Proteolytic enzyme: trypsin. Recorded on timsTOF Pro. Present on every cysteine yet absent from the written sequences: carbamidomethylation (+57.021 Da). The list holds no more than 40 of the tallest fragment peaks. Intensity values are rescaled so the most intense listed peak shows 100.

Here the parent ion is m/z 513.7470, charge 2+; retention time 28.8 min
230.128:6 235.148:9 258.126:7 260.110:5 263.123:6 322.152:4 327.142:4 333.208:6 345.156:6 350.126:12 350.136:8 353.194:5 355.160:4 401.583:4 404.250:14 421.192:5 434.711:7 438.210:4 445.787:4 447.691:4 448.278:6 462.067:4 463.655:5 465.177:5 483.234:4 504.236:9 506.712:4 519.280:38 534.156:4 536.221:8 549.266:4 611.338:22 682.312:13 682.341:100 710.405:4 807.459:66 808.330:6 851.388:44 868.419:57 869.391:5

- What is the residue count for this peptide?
  A total of 9 residues.

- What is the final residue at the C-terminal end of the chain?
  Lysine (K).

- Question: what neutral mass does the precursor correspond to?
  1025.479 Da; that is (m/z − 1.00728) times 2.

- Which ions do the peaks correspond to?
  - internal AW-28, 230.13
- internal AW, 258.13
- b3-18, 327.14
- b3, 345.16
- internal YDA, 350.14
- y4, 404.25
- y7^2, 434.71
- internal WYD, 465.18
- y5, 519.28
- y6, 682.34
- y7-17, 851.39
- y7, 868.42

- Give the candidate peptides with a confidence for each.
  SAWYDAVSK (99%)

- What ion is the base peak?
  For m/z 682.341, the assignment is y6: the last 6 residues (YDAVSK), charge 1+.